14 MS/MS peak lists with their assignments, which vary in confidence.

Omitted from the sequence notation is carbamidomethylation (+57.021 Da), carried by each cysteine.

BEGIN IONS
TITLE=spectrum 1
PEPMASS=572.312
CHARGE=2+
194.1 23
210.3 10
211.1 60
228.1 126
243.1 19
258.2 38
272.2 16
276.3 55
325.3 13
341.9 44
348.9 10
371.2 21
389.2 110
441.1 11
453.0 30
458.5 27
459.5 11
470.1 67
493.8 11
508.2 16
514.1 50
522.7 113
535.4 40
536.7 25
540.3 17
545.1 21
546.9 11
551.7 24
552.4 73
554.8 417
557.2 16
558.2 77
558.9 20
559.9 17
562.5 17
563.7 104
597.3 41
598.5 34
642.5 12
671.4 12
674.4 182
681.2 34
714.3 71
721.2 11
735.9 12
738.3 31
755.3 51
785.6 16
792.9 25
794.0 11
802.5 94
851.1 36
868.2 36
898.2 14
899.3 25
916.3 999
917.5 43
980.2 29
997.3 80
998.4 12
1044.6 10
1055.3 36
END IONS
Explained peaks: 389.2 -> y3 | 674.4 -> y5 | 802.5 -> y6 | 916.3 -> y7 | 522.7 -> y8(2+) | 228.1 -> b2 | 341.9 -> b3 | 470.1 -> b4 | 755.3 -> b6 | 997.3 -> b8 | 258.2 -> y2-H2O | 371.2 -> y3-H2O | 558.2 -> y4-NH3 | 899.3 -> y7-NH3 | 211.1 -> b2-NH3 | 453.0 -> b4-NH3 | 738.3 -> b6-NH3 | 917.5 -> y7 isotope | 998.4 -> b8 isotope
Proposed peptides:
1. VQNQVWLEK (prob. 0.99)

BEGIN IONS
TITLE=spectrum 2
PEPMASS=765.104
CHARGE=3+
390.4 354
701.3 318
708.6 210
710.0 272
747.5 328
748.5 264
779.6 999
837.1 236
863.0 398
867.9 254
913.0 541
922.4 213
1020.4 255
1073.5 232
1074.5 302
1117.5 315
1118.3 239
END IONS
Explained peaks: 779.6 -> y7 | 390.4 -> y7(2+) | 1020.4 -> y9 | 710.0 -> y13(2+) | 1073.5 -> b10 | 701.3 -> b13(2+) | 863.0 -> b16(2+) | 913.0 -> b17(2+) | 1074.5 -> b20(2+)
Proposed peptides:
1. LVANPGCYPTSIQLPLVPLIK (prob. 0.60)

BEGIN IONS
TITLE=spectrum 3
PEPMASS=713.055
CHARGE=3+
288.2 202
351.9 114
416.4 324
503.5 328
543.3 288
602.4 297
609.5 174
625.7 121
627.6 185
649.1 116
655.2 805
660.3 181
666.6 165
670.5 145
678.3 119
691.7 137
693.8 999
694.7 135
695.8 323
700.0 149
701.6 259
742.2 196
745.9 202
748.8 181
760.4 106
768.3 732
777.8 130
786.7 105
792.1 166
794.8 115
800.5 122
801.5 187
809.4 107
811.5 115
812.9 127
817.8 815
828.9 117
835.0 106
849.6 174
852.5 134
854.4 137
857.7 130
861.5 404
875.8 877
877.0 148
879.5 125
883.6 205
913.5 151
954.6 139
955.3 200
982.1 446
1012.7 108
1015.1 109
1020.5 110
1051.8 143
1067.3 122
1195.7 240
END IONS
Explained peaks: 288.2 -> y2 | 416.4 -> y3 | 503.5 -> y4 | 602.4 -> y5 | 693.8 -> y12(2+) | 742.2 -> y13(2+) | 875.8 -> y16(2+) | 768.3 -> b16(2+) | 817.8 -> b17(2+) | 861.5 -> b18(2+) | 982.1 -> b20(2+) | 811.5 -> y7-NH3 | 852.5 -> b18-H2O(2+) | 655.2 -> b14(2+) or b8
Proposed peptides:
1. TGSAAPAVPEGIEELLVSQLR (prob. 0.90)

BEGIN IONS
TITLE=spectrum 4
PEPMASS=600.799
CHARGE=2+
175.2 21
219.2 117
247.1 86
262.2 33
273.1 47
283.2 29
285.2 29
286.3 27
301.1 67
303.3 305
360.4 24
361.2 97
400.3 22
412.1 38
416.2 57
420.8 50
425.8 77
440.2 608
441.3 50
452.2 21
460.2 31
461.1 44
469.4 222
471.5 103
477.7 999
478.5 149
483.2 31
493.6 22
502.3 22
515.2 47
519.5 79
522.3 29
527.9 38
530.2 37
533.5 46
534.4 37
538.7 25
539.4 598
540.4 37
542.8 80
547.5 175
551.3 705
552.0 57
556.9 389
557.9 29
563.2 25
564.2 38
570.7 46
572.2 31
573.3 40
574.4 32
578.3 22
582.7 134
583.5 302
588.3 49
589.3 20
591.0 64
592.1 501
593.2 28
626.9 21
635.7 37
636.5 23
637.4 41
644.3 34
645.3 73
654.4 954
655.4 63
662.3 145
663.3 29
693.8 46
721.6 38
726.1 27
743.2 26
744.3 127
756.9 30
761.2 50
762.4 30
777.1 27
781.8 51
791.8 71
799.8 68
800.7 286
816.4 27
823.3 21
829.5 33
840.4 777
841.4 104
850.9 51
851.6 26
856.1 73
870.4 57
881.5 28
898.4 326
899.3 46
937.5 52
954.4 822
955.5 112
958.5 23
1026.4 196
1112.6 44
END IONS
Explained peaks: 175.2 -> y1 | 303.3 -> y2 | 440.2 -> y3 | 539.4 -> y4 | 654.4 -> y5 | 840.4 -> y6 | 954.4 -> y7 | 477.7 -> y7(2+) | 551.3 -> y8(2+) | 247.1 -> b2 | 361.2 -> b3 | 547.5 -> b4 | 662.3 -> b5 | 898.4 -> b7 | 1026.4 -> b8 | 285.2 -> y2-H2O | 522.3 -> y4-NH3 | 937.5 -> y7-NH3 | 530.2 -> b4-NH3 | 644.3 -> b5-H2O | 645.3 -> b5-NH3 | 744.3 -> b6-NH3 | 881.5 -> b7-NH3 | 219.2 -> a2 | 592.1 -> parent-H2O(2+) | 441.3 -> y3 isotope | 540.4 -> y4 isotope | 655.4 -> y5 isotope | 663.3 -> b5 isotope | 841.4 -> y6 isotope | 899.3 -> b7 isotope | 955.5 -> y7 isotope
Proposed peptides:
1. VFNWDVHQR (prob. 0.99)

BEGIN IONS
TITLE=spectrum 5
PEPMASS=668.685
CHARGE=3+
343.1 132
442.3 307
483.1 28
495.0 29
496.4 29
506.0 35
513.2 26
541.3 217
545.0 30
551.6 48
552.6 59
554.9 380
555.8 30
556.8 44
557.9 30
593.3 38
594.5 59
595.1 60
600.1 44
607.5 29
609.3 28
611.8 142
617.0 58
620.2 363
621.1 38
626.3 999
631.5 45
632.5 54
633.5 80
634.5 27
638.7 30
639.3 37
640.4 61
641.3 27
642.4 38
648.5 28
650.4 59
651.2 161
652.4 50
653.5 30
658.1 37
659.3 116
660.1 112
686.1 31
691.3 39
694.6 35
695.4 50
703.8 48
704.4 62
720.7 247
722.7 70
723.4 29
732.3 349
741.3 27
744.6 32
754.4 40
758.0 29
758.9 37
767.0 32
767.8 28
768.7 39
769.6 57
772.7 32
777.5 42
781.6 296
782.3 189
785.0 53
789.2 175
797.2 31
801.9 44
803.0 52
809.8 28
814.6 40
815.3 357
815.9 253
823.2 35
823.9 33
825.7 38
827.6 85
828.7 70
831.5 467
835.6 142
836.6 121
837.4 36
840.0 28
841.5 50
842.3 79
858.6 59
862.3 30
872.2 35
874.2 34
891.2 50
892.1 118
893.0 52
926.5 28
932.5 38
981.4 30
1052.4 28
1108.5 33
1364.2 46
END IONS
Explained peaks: 343.1 -> y3 | 442.3 -> y4 | 541.3 -> y5 | 640.4 -> y6 | 769.6 -> y7 | 691.3 -> b8 | 732.3 -> b16(2+) | 781.6 -> b17(2+) | 831.5 -> b18(2+) | 641.3 -> y6 isotope
Proposed peptides:
1. GSALAAGYDLSSAAEVVVPAR (prob. 0.90)

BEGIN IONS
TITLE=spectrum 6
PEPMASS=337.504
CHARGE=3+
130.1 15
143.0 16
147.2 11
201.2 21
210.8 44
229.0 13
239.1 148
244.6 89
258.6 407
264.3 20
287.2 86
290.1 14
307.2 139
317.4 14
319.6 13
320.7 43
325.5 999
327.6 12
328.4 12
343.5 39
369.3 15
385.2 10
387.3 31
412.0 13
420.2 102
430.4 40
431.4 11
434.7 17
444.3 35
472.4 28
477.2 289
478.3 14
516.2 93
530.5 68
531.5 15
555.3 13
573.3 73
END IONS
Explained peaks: 307.2 -> y2 | 420.2 -> y3 | 210.8 -> y3(2+) | 477.2 -> y4 | 239.1 -> y4(2+) | 387.3 -> b3-H2O | 516.2 -> b4-H2O | 258.6 -> b4-H2O(2+) | 573.3 -> b5-H2O | 287.2 -> b5-H2O(2+) | 478.3 -> y4 isotope
Proposed peptides:
1. EKFEGLCK (prob. 0.98)

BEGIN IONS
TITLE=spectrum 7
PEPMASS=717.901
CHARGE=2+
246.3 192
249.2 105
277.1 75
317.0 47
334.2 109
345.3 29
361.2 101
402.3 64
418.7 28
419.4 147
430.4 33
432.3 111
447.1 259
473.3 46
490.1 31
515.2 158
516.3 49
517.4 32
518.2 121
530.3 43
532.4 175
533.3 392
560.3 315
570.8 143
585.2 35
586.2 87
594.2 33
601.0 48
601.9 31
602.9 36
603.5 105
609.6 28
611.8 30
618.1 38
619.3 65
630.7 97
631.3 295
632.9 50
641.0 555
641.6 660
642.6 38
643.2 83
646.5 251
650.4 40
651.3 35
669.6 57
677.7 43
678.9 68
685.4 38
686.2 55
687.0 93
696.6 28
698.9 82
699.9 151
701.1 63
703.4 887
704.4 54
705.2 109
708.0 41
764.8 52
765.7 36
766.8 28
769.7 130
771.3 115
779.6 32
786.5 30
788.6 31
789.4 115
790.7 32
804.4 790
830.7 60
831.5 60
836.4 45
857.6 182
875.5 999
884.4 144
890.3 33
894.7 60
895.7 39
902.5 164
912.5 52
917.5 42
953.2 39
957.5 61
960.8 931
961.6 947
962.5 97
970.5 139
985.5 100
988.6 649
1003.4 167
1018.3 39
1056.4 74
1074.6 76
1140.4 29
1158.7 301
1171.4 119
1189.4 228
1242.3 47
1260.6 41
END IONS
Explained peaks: 246.3 -> y2 | 361.2 -> y3 | 432.3 -> y4 | 533.3 -> y5 | 646.5 -> y6 | 703.4 -> y7 | 804.4 -> y8 | 875.5 -> y9 | 988.6 -> y10 | 1158.7 -> y12 | 277.1 -> b2 | 334.2 -> b3 | 447.1 -> b4 | 560.3 -> b5 | 631.3 -> b6 | 789.4 -> b8 | 902.5 -> b9 | 1003.4 -> b10 | 1074.6 -> b11 | 1260.6 -> b13 | 515.2 -> y5-H2O | 685.4 -> y7-H2O | 786.5 -> y8-H2O | 970.5 -> y10-H2O | 771.3 -> b8-H2O | 985.5 -> b10-H2O | 249.2 -> a2 | 419.4 -> a4 | 532.4 -> a5
Proposed peptides:
1. YIGLLATGLTADAR (prob. 0.99)

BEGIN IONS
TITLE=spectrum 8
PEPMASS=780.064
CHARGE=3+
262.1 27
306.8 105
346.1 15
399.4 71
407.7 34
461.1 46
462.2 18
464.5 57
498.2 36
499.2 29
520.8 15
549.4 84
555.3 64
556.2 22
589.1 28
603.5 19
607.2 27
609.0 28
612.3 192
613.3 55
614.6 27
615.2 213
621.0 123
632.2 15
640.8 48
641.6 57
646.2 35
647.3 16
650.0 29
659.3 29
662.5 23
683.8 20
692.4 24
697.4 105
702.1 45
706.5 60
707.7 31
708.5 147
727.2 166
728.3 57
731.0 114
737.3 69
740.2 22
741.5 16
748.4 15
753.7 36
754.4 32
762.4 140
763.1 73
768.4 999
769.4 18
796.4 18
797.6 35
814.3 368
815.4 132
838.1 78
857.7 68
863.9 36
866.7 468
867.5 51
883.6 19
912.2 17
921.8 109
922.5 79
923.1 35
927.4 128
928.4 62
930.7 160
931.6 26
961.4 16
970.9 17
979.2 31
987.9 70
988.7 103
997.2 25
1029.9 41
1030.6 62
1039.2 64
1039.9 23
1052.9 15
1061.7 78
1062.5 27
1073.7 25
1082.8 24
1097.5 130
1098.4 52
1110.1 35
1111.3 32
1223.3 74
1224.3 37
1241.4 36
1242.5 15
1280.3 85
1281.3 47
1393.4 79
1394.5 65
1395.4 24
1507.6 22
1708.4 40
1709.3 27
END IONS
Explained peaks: 262.1 -> y2 | 498.2 -> y4 | 555.3 -> y5 | 612.3 -> y6 | 306.8 -> y6(2+) | 727.2 -> y7 | 814.3 -> y8 | 407.7 -> y8(2+) | 927.4 -> y9 | 1097.5 -> y11 | 549.4 -> y11(2+) | 662.5 -> y13(2+) | 731.0 -> y14(2+) | 838.1 -> y16(2+) | 866.7 -> y17(2+) | 930.7 -> y18(2+) | 987.9 -> y19(2+) | 1061.7 -> y20(2+) | 708.5 -> y20(3+) | 607.2 -> b5 | 650.0 -> b12(2+) | 706.5 -> b13(2+) | 763.1 -> b14(2+) | 863.9 -> b16(2+) | 1039.2 -> b20(2+) | 461.1 -> b4-H2O | 589.1 -> b5-H2O | 646.2 -> b6-H2O | 697.4 -> b13-H2O(2+) | 621.0 -> y18(3+) or b11(2+) | 921.8 -> y18-H2O(2+) or y18-NH3(2+) | 462.2 -> b4-H2O isotope | 556.2 -> y5 isotope | 613.3 -> y6 isotope | 647.3 -> b6-H2O isotope | 728.3 -> y7 isotope | 815.4 -> y8 isotope | 928.4 -> y9 isotope | 1098.4 -> y11 isotope
Proposed peptides:
1. ESFDQGTLHLIGLLSDGGVHSR (prob. 0.99)

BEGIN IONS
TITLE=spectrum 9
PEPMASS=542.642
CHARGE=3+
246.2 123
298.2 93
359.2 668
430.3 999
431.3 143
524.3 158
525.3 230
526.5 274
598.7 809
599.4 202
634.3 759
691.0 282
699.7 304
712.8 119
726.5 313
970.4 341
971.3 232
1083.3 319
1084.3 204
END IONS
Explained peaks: 246.2 -> y2 | 359.2 -> y3 | 430.3 -> y4 | 699.7 -> y12(2+) | 599.4 -> b5 | 970.4 -> b8 | 598.7 -> b10(2+) | 634.3 -> b11(2+) | 726.5 -> b13(2+) | 525.3 -> y5-H2O | 691.0 -> b12(2+) or y12-H2O(2+) | 431.3 -> y4 isotope | 971.3 -> b8 isotope
Proposed peptides:
1. NLEELLEELIAIAR (prob. 0.99)

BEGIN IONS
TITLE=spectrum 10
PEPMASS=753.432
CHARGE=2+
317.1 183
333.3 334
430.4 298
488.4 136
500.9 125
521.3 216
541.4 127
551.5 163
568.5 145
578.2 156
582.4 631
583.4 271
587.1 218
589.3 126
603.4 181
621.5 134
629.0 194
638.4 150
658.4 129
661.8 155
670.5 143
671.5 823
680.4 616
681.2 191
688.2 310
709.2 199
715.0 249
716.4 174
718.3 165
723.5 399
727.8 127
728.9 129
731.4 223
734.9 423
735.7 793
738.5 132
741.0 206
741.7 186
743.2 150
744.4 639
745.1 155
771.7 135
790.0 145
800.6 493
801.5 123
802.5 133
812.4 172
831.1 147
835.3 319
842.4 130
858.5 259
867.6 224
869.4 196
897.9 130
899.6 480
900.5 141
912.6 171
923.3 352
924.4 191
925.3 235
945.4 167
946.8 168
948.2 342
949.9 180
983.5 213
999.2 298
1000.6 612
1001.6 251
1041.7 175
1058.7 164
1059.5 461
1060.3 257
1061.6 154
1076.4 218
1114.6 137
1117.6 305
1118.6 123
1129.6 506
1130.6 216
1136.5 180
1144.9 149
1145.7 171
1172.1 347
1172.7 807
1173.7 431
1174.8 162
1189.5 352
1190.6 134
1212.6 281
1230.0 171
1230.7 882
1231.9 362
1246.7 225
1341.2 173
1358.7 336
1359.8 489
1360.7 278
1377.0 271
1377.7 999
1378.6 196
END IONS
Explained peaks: 317.1 -> y3 | 430.4 -> y4 | 671.5 -> y6 | 800.6 -> y7 | 899.6 -> y8 | 1000.6 -> y9 | 500.9 -> y9(2+) | 1129.6 -> y10 | 1230.7 -> y11 | 1377.7 -> y12 | 835.3 -> b7 | 1076.4 -> b9 | 1189.5 -> b10 | 1246.7 -> b11 | 1359.8 -> b12 | 488.4 -> b4-H2O | 589.3 -> b5-H2O | 680.4 -> b12(2+) or y12-H2O(2+) | 744.4 -> parent-H2O(2+) | 801.5 -> y7 isotope | 900.5 -> y8 isotope | 1001.6 -> y9 isotope | 1130.6 -> y10 isotope | 1190.6 -> b10 isotope | 1231.9 -> y11 isotope | 1360.7 -> b12 isotope | 1378.6 -> y12 isotope
Proposed peptides:
1. KFTETVELQIGLK (prob. 0.99)

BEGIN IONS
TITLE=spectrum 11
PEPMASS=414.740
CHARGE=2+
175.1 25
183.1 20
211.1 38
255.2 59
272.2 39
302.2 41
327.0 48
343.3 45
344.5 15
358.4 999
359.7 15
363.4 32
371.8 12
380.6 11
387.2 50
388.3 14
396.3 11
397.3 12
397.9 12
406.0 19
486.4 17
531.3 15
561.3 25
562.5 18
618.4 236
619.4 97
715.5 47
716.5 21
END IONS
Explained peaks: 175.1 -> y1 | 272.2 -> y2 | 343.3 -> y3 | 561.3 -> y5 | 618.4 -> y6 | 715.5 -> y7 | 358.4 -> y7(2+) | 211.1 -> b2 | 255.2 -> y2-NH3 | 387.2 -> a4 | 619.4 -> y6 isotope | 716.5 -> y7 isotope
Proposed peptides:
1. LPGFAAPR (prob. 0.99)

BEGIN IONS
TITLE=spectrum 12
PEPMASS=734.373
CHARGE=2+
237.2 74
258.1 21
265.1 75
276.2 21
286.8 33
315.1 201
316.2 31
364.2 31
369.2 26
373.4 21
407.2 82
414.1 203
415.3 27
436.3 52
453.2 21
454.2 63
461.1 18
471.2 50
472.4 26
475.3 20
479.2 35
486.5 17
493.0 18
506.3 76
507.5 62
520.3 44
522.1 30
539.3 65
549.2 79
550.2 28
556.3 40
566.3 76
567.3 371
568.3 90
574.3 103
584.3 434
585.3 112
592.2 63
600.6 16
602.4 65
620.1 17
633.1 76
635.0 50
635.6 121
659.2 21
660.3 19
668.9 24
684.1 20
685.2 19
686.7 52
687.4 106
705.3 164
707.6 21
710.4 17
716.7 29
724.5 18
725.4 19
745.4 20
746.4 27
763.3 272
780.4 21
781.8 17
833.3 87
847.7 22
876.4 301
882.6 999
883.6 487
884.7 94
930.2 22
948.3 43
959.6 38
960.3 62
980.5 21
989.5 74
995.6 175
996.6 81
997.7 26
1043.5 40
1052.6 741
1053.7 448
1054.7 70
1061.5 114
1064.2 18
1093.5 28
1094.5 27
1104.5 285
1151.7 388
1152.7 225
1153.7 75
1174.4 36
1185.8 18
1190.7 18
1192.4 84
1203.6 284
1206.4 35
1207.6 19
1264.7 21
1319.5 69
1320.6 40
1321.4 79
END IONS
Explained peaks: 276.2 -> y2 | 407.2 -> y3 | 520.3 -> y4 | 763.3 -> y6 | 876.4 -> y7 | 989.5 -> y8 | 1104.5 -> y9 | 1203.6 -> y10 | 265.1 -> b2 | 364.2 -> b3 | 479.2 -> b4 | 592.2 -> b5 | 705.3 -> b6 | 833.3 -> b7 | 1061.5 -> b9 | 1192.4 -> b10 | 258.1 -> y2-H2O | 746.4 -> y6-NH3 | 574.3 -> b5-H2O | 687.4 -> b6-H2O | 1043.5 -> b9-H2O | 1174.4 -> b10-H2O
Proposed peptides:
1. TYVDLLQDLMEK (prob. 0.99)

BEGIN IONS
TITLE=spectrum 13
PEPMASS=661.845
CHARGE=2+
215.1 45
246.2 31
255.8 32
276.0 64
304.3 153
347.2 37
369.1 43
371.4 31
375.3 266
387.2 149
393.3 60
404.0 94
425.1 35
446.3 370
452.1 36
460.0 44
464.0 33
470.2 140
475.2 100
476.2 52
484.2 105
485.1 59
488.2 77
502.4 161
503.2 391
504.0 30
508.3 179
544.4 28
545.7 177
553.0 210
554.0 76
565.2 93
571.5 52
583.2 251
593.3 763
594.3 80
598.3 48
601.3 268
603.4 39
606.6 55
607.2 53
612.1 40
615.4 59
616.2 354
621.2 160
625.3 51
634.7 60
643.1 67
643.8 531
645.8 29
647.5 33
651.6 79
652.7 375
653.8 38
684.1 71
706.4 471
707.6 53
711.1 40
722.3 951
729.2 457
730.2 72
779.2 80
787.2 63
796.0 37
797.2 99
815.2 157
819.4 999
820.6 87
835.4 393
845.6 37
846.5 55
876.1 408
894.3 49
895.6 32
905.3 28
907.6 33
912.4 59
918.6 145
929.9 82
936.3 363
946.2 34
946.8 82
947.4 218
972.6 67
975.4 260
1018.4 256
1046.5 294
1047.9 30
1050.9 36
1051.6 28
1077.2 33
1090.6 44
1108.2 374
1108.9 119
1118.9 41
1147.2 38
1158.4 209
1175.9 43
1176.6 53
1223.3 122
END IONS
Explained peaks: 246.2 -> y2 | 393.3 -> y3 | 508.3 -> y4 | 621.2 -> y5 | 722.3 -> y6 | 835.4 -> y7 | 936.3 -> y8 | 1051.6 -> y9 | 1108.2 -> y10 | 1223.3 -> y11 | 215.1 -> b2 | 387.2 -> b4 | 488.2 -> b5 | 601.3 -> b6 | 815.2 -> b8 | 1176.6 -> b11 | 375.3 -> y3-H2O | 1090.6 -> y10-H2O | 545.7 -> y10-H2O(2+) | 369.1 -> b4-H2O | 470.2 -> b5-H2O | 583.2 -> b6-H2O | 684.1 -> b7-H2O | 797.2 -> b8-H2O | 912.4 -> b9-H2O | 1158.4 -> b11-H2O | 652.7 -> parent-H2O(2+)
Proposed peptides:
1. VDGDTITLDFVK (prob. 0.99)

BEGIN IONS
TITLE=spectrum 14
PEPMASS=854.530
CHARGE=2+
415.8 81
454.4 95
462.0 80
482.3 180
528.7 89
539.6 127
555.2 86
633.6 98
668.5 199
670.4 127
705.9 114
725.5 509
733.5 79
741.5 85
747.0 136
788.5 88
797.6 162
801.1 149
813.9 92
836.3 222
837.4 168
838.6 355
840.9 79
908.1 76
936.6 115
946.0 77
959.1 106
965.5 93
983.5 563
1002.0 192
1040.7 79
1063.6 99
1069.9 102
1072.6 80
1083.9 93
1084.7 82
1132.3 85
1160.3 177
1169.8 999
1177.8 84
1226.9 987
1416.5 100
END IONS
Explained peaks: 668.5 -> y6 | 725.5 -> y7 | 838.6 -> y8 | 1072.6 -> y10 | 1169.8 -> y11 | 1226.9 -> y12 | 670.4 -> y13(2+) | 705.9 -> y14(2+) | 741.5 -> y15(2+) | 482.3 -> b5 | 983.5 -> b10 | 1040.7 -> b11 | 454.4 -> a5 or y4-H2O
Proposed peptides:
1. LLAALGPSFLGPVAILR (prob. 0.99)

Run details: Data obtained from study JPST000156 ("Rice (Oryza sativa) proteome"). Species of origin: Oryza sativa. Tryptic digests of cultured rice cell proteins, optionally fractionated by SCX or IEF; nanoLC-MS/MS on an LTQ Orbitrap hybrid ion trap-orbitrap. The protein sample was treated with trypsin for digestion. These spectra were measured on LTQ Orbitrap. Fragment tolerance: 0.5 m/z.